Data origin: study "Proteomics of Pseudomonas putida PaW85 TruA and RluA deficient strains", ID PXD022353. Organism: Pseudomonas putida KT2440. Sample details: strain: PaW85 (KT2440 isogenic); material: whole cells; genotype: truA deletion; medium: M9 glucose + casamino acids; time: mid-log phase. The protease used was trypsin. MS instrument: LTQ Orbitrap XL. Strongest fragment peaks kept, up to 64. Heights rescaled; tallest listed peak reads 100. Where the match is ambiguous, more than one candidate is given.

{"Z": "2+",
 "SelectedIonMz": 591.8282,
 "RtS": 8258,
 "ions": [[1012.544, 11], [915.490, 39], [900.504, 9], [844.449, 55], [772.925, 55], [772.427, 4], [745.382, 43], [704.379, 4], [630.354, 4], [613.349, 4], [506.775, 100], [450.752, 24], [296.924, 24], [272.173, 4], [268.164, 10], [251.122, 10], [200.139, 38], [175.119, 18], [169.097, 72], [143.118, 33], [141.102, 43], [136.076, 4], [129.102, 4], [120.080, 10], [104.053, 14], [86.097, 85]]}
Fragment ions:
175.12: y1
630.35: y5
745.38: y6
844.45: y7
915.49: y8
1012.54: y9
506.78: y9^2
268.16: b3
143.12: a2
141.10: internal PA-CO
169.10: internal PA
86.10: L/I immonium
What it could be:
- GLPAVDDNLIR, probability 0.99
Molecular formula: C51H87N15O17
Monoisotopic mass: 1181.6404 Da
Cleavages seen: 6 of 10
Source protein: N-acetylmuramic acid 6-phosphate phosphatase (mupP, Q88M11)
Species: Pseudomonas putida
Measured neutral mass: 1181.642 Da